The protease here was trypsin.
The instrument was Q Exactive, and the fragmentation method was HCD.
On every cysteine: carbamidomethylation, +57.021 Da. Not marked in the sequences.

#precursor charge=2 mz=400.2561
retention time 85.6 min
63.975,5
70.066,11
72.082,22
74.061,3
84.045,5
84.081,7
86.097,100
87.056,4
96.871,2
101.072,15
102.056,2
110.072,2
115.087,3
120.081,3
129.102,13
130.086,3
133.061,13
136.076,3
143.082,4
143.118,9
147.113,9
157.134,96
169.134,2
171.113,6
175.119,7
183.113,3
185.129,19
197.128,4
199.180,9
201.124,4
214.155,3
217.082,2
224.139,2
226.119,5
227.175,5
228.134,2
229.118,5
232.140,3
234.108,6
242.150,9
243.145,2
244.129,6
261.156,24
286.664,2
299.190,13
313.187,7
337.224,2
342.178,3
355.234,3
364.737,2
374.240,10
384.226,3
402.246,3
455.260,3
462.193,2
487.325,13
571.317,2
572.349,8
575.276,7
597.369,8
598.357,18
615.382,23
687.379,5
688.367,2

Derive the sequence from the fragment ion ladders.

Converting the precursor at m/z 400.2561 (2+) to neutral mass gives 798.498 Da.

From a start of water plus a proton (19.018), the y ions read from the C-terminal end:
y1 147.113: +128.095 = K
y2 261.156: +114.043 = N
y3 374.240: +113.084 = L/I
y4 487.325: +113.085 = L/I
y5 615.382: +128.057 = Q
Step from the final y ion to the whole peptide (MH+): 184.12 = perhaps A + L/I (order unknown)

b series | from N-terminus | start H+ (1.007):
b2 185.129: +184.122 = perhaps A + L/I (order unknown)
b3 313.187: +128.058 = Q

These singly charged ions give only part of the sequence: <184.122>QLLNK. L stands for leucine or isoleucine, which have the same mass.

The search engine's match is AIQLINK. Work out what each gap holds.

184.122 Da is AI, whose residues add up to 184.121.
Total: 798.496 Da calculated, 798.498 Da from the precursor.

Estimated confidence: 99%
Ion assignments: 86.10 (immonium L/I), 157.13 (a(2)), 261.16 (y(2)), 615.38 (y(5)), 185.13 (b(2)), 598.36 (y(5)-17), 101.07 (immonium Q), 129.10 (y(1)-18), 487.33 (y(4)), 374.24 (y(3)), 199.18 (LI-28 internal), 147.11 (y(1)), 242.15 (IQ internal), 84.08 (immonium K-17), 313.19 (b(3)), 244.13 (y(2)-17), 84.05 (immonium Q-17), 227.18 (LI internal), 87.06 (immonium N), 214.16 (IQ-28 internal), 355.23 (IQL internal), 130.09 (y(1)-17), 364.74 (y(6)^2+), 228.13 (IN internal), 243.15 (y(2)-18)